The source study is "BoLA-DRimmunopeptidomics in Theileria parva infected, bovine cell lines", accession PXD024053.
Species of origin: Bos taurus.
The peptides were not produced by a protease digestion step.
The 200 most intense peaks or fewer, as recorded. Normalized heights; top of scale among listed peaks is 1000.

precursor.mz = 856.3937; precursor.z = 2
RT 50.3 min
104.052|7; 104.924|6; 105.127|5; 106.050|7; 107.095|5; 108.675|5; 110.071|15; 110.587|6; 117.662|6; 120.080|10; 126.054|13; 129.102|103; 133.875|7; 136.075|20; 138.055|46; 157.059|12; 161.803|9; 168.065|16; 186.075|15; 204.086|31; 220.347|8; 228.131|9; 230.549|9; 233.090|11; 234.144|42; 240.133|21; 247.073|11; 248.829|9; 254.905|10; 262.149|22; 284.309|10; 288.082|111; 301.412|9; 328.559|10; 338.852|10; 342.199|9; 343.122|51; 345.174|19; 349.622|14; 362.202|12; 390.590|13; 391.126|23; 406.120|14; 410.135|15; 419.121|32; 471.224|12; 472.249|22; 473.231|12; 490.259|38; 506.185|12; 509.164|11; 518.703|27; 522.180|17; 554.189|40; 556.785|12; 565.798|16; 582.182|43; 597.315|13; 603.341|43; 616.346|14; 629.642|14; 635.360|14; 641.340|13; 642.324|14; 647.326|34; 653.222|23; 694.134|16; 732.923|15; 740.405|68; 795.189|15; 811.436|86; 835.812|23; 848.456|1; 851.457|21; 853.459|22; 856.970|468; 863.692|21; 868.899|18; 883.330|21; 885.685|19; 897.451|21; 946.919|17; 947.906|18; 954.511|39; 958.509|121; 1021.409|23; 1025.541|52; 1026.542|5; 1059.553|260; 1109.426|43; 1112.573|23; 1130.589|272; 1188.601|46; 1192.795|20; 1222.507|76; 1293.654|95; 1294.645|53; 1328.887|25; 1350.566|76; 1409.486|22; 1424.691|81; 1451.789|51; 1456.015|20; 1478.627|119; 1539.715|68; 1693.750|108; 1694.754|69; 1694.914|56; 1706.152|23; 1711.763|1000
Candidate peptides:
1. GDDMYATFAHIQQKS, probability 99%
PTMs: none | Monoisotopic mass: 1710.7672 Da | Error: +3.3 ppm | From protein: Mucolipin TRP cation channel 2 (MCOLN2, A0AAA9TQB6) | Location: 462-476 | Species: Bos taurus | Order not fixed by the main ion series: G1-D2
Annotation: 104.052 immonium M | 106.050 y1 | 110.071 immonium H | 120.080 immonium F | 136.075 immonium Y | 234.144 y2 | 247.073 int DM | 288.082 b3 | 345.174 y3-NH3 | 362.202 y3 | 391.126 a4 | 410.135 int DMY | 419.121 b4 | 472.249 y4-H2O | 473.231 y4-NH3 | 490.259 y4 | 554.189 a5 | 565.798 y10^2+ | 582.182 b5 | 603.341 y5 | 647.326 y11^2+ | 653.222 b6 | 740.405 y6 | 811.436 y7 | 883.330 b8-H2O | 958.509 y8 | 1059.553 y9 | 1109.426 b10 | 1112.573 y10-H2O | 1130.589 y10 | 1222.507 b11 | 1293.654 y11 | 1350.566 b12 | 1424.691 y12 | 1478.627 b13 | 1539.715 y13 | 1711.763 p